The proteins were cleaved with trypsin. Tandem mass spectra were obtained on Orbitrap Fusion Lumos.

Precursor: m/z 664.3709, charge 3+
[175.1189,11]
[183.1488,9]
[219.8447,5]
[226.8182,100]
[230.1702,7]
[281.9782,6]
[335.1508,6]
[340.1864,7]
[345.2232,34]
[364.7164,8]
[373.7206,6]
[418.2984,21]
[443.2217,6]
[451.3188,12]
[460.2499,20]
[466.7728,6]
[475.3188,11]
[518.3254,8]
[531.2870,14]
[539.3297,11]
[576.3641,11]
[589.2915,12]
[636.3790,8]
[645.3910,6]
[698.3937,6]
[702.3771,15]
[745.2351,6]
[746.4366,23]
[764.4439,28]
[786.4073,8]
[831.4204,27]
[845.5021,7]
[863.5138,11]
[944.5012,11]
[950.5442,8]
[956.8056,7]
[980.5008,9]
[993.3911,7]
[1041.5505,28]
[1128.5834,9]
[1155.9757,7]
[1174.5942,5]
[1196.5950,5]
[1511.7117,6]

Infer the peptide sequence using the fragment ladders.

With m/z 664.3709 and charge 3+, the precursor has a neutral mass of 1990.091 Da.

y series read C-terminus first; origin at water plus a proton (19.018):
y1 175.1189: +156.1011 = R
y3 345.2232: +170.1043 = a gap, perhaps A + V, or G + L/I
y4 460.2499: +115.0267 = possibly D
y5 589.2915: +129.0416 = E
y6 702.3771: +113.0856 = L/I
y7 831.4204: +129.0433 = E
y8 944.5012: +113.0808 = L/I
y9 1041.5505: +97.0493 = P
y10 1128.5834: +87.0329 = S
From the last y ion up to MH+: 862.51 = an unread stretch

Start at 1.007 (a proton) and follow the b series from the N-terminus:
b1 418.2984: +417.2911 = L/I with the terminal +304.21
b2 475.3188: +57.0204 = G
b3 576.3641: +101.0453 = T
b5 764.4439: +188.0798 = a gap, perhaps G + M, or S + T
b6 863.5138: +99.0699 = V
b7 950.5442: +87.0304 = S

So far the sequence reads (tmtpro)-LGT[gap 188.0798]VSPLELE[gap 115.0267][gap 170.1043]R, with masses in place of the unread parts. Leu and Ile weigh the same, so both are written L.

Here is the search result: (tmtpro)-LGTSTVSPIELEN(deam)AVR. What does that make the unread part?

ST weighs 188.080, for the gap of 188.0798.
N(deam) weighs 115.027, for the gap of 115.0267.
AV weighs 170.106, for the gap of 170.1043.
The whole peptide comes to 1990.091 Da, against 1990.091 measured.

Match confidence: secure, 99%
Matched peaks: 175.12 (y1); 345.22 (y3); 460.25 (y4); 589.29 (y5); 702.38 (y6); 831.42 (y7); 944.50 (y8); 1041.55 (y9); 1128.58 (y10); 418.30 (b1); 475.32 (b2); 576.36 (b3); 764.44 (b5); 863.51 (b6); 950.54 (b7); 443.22 (y4-NH3); 645.39 (b4-H2O); 746.44 (b5-H2O); 845.50 (b6-H2O); 340.19 (int PIE)